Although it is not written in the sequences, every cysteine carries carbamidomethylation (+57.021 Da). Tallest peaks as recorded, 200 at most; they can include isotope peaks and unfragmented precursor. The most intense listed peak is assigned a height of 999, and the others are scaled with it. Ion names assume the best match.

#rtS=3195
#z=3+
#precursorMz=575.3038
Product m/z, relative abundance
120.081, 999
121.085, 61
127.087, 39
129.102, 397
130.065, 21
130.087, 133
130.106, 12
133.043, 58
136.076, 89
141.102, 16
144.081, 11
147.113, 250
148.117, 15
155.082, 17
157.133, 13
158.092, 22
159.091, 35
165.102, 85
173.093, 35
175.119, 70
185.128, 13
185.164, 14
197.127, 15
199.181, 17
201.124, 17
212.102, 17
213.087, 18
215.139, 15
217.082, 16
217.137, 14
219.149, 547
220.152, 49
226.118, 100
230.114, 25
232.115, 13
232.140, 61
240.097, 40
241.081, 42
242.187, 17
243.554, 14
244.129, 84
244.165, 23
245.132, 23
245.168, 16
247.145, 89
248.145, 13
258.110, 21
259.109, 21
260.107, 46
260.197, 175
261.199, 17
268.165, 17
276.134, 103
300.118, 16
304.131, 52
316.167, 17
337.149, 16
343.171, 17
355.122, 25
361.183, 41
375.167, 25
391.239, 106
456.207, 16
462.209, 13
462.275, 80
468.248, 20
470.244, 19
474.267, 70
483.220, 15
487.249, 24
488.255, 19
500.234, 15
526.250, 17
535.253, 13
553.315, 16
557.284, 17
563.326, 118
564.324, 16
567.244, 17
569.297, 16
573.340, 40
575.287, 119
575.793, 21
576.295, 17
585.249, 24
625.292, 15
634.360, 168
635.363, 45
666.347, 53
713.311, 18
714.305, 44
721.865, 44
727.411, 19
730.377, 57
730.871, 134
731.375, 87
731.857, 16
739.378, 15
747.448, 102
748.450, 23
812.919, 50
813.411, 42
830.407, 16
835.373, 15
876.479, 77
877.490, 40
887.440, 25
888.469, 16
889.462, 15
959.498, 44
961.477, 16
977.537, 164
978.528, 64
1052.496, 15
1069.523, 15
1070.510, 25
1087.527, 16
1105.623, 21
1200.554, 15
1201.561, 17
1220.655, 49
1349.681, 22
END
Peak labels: 120.081 -> immonium F; 121.085 -> immonium F isotope; 129.102 -> y1-18; 130.087 -> y1-17; 130.106 -> y1-18 isotope; 147.113 -> y1; 148.117 -> y1 isotope; 155.082 -> int. AT-18; 157.133 -> int. LA-28; 173.093 -> int. AT; 185.128 -> int. LA; 217.137 -> int. MI-28; 219.149 -> a2; 220.152 -> a2 isotope; 230.114 -> int. QE-28; 240.097 -> int. QE-18; 242.187 -> y2-18; 244.129 -> int. DK; 245.132 -> int. MI; 247.145 -> b2; 248.145 -> b2 isotope; 258.110 -> int. QE; 260.197 -> y2; 261.199 -> y2 isotope; 276.134 -> int. FQ; 304.131 -> int. TAM; 316.167 -> int. AMI; 375.167 -> int. ATAM; 391.239 -> y3; 462.275 -> y4; 553.315 -> y10(2+); 563.326 -> y5; 564.324 -> y5 isotope; 569.297 -> prec-18(3+); 634.360 -> y6; 635.363 -> y6 isotope; 666.347 -> y12-18(2+); 730.377 -> y13-18(2+); 730.871 -> y13-17(2+); 731.375 -> y13-17(2+) isotope; 739.378 -> y13(2+); 747.448 -> y7; 748.450 -> y7 isotope; 812.919 -> y14(2+); 830.407 -> b7-18; 876.479 -> y8; 977.537 -> y9; 1105.623 -> y10; 1220.655 -> y11; 1349.681 -> y12
Match: VFQEDKTELATAMIK
Assignment confidence: 99%
Modifications: none
Monoisotopic mass: 1722.8862 Da
Error: +1.9 ppm
Explained intensity: 69%
Backbone bonds with an ion: 14 of 14
Protein's organism: Dreissena polymorpha
Measured neutral mass: 1722.890 Da
Termini: one end was not made by the enzyme
Order not shown by the fragments: none

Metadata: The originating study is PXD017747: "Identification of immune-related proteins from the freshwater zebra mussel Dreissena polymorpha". The sample derives from Dreissena polymorpha. The protease here was trypsin. Mass spectrometer: Q Exactive HF.